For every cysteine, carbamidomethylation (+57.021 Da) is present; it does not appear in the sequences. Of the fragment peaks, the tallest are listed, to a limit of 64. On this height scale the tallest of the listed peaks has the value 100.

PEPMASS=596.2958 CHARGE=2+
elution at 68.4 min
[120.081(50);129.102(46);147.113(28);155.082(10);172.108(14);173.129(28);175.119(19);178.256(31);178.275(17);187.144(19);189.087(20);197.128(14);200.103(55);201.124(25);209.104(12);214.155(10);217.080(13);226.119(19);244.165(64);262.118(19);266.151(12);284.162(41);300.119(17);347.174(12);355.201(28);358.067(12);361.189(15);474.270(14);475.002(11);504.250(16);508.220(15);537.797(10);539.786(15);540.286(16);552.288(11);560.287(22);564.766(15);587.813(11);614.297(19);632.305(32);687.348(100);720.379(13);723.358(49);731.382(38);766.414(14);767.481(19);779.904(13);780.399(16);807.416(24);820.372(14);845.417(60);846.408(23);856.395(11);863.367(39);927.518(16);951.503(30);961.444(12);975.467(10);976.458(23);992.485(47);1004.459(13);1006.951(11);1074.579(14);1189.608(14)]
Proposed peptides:
#1 (+43.01)-GVFNVQMEPK (prob. 80%)
Precursor neutral mass: 1190.577 Da
Assignments: y1 147.113 | y2 244.165 | y4 504.250 | y5 632.305 | y6 731.382 | y7 845.417 | y8 992.485 | b2 200.103 | b3 347.174 | b5 560.287 | y1-H2O 129.102 | y3-H2O 355.201 | y5-H2O 614.297 | y8-NH3 975.467 | a2 172.108 | VFN internal 361.189 | imm F 120.081

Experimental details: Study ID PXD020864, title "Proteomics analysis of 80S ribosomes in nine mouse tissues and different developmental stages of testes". Organism of origin: Mus musculus. Experimental condition: material: kidney; time: adult; extract: 80S ribosome (monosome) proteins. Peptides were generated by digestion with trypsin. The instrument in this experiment was Orbitrap Fusion Lumos; ions were fragmented by HCD.